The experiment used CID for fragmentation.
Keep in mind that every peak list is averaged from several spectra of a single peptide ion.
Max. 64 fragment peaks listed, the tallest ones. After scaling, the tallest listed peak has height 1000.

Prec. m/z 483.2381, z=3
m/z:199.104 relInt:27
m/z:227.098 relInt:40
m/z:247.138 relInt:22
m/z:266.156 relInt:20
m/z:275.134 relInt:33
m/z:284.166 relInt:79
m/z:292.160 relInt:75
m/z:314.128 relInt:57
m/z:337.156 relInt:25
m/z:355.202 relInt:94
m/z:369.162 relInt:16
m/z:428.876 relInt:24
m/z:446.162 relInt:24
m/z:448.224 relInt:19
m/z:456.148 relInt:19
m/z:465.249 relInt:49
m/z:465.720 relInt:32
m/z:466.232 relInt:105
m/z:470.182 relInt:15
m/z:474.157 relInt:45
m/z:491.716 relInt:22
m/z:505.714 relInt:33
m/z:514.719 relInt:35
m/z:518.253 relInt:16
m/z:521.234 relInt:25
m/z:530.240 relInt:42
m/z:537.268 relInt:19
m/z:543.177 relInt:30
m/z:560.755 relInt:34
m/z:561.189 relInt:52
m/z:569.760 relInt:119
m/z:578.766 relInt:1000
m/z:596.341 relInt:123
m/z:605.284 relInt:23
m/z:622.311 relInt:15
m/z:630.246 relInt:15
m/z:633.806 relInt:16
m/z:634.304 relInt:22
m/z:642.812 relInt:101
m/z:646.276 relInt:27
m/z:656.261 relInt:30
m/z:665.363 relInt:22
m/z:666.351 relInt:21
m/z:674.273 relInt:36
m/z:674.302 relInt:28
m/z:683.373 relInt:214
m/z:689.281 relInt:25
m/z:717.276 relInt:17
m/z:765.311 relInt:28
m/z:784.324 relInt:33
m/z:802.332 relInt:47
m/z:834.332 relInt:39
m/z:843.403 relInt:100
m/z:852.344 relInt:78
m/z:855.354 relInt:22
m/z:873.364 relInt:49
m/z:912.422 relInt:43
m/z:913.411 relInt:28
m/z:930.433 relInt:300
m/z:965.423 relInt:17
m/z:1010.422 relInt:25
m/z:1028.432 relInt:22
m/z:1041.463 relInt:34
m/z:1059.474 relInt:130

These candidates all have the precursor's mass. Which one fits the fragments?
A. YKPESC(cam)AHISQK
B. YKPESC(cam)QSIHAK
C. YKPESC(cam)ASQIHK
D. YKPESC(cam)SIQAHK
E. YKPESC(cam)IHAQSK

Result: D, YKPESC(cam)SIQAHK. The counts of b and y ions that match are 12 for A, 13 for B, 13 for C, 17 for D and 12 for E.

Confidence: confident
Marked peaks: y(10)++ (578.766) | y(8) (930.433) | y(6) (683.373) | y(9) (1059.474) | y(5) (596.341) | y(10)-H2O++ (569.760) | y(4)-NH3 (466.232) | y(11)++ (642.812) | y(7) (843.403) | y(3) (355.202) | y(2) (284.166) | b(7) (852.344) | b(2) (292.160) | internal-PES (314.128) | internal-PESC(cam)S (561.189) | y(4)-H2O (465.249) | internal-PESC(cam) (474.157) | y(8)-H2O (912.422) | y(9)++ (530.240) | internal-PE (227.098) | b(7)-H2O (834.332) | internal-PESC(cam)SI (674.273) | y(9)-H2O (1041.463) | b(2)-NH3 (275.134) | y(8)++ (465.720) | y(8)-NH3 (913.411) | b(6) (765.311) | internal-PE-CO (199.104) | internal-QAH (337.156) | y(9)-H2O++ (521.234) | y(11)+++ (428.876) | b(5) (605.284) | y(6)-H2O (665.363) | y(11)-NH3++ (634.304) | y(6)-NH3 (666.351) | y(2)-H2O (266.156) | b(8) (965.423) | y(11)-H2O++ (633.806) | b(4) (518.253)